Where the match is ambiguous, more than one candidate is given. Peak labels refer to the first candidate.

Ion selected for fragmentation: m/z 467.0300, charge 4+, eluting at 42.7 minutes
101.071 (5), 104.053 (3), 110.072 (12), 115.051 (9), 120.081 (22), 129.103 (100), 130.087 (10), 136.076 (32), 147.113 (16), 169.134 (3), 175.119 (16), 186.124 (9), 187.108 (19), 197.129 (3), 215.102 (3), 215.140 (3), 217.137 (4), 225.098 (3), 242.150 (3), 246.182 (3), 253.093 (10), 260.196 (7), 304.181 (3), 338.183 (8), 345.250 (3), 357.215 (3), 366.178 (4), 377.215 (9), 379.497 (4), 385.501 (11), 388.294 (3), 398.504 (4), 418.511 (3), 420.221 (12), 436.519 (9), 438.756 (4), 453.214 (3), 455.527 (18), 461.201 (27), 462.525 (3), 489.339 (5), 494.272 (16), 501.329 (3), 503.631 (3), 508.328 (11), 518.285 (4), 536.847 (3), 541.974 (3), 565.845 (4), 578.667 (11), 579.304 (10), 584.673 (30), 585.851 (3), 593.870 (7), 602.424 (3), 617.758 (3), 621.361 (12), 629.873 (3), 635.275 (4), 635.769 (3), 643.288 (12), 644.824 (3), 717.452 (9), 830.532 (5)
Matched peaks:
- 147.113: y1 +K
- 260.196: y2 +L
- 388.294: y3 +K
- 489.339: y4 +T
- 602.424: y5 +L
- 717.452: y6 +D
- 830.532: y7 +L
- 508.328: y9²⁺ +GK
- 565.845: y10²⁺ +N[Deamidated]
- 629.873: y11²⁺ +Q
- 503.631: y13³⁺ +HI
- 541.974: y14³⁺ +D
- 584.673: y15³⁺ +K
- 438.756: y15⁴⁺
- 357.215: b3 +IKD
- 494.272: b4 +H
- 304.181: b5²⁺ +I
- 518.285: b9²⁺
- 129.103: y1-H2O
- 130.087: y1-NH3
- 621.361: y11-NH3²⁺
- 462.525: p-H2O⁴⁺
- 366.178: DHI internal
- 101.071: Imm-Q
- 110.072: Imm-H
Peptide candidates: {"IKDHIQN[Deamidated]GKLDLTKLK": "90%"}
Monoisotopic mass: 1864.0782 Da | Intensity explained: 47% | Bonds covered: 14 of 15 | Protein match: Nucleolar RNA helicase 2 (DDX21, Q9NR30) | Protein positions: 319-334 | Organism: Homo sapiens | Order not shown by the fragments: G8-K9

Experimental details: The sample comes from Homo sapiens. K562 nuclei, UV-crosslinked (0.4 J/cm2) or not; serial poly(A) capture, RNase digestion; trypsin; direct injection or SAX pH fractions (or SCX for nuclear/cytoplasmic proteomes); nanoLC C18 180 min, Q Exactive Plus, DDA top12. Conditions of this sample: strain: K562; material: nuclear fraction; extract: total protein; method: nanoLC-MS/MS Q Exactive Plus, data-dependent; fraction: unfractionated. Protein digestion was performed with trypsin. For these spectra the fragmentation method was HCD.